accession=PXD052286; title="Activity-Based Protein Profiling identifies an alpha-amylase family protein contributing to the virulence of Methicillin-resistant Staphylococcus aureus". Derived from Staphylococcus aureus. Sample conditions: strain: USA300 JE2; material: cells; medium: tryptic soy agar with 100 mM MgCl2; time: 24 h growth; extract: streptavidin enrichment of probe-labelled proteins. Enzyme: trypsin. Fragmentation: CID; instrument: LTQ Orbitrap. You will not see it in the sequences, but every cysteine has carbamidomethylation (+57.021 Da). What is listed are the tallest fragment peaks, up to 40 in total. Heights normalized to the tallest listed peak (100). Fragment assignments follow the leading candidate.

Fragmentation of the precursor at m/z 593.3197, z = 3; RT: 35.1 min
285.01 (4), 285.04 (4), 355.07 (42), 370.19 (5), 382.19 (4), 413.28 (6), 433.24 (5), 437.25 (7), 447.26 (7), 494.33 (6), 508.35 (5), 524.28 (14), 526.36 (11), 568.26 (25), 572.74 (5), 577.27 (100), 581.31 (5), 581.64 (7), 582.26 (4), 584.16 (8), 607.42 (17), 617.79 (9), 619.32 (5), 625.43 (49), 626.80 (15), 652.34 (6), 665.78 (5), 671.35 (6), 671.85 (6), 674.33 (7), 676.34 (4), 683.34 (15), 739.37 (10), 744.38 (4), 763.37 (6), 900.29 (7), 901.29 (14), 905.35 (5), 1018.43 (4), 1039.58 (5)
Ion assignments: y11++ = 577.27 | b6 = 625.43 | y11-H2O++ = 568.26 | b6-H2O = 607.42 | y13++ = 683.34 | y12++ = 626.80 | y4 = 524.28 | b5 = 526.36 | y6 = 739.37 | y12-H2O++ = 617.79 | y13-H2O++ = 674.33 | y3 = 437.25 | y5 = 652.34 | b4 = 413.28 | b11 = 1039.58 | y6++ = 370.19 | b5-H2O = 508.35
Putative peptide: LSVILVGNDGASQSYVR (0.90)
Modified residues: none; Precursor error: +0.1 ppm; Bonds covered: 7 of 16; Protein match: Bifunctional protein FolD (folD, Q99V34)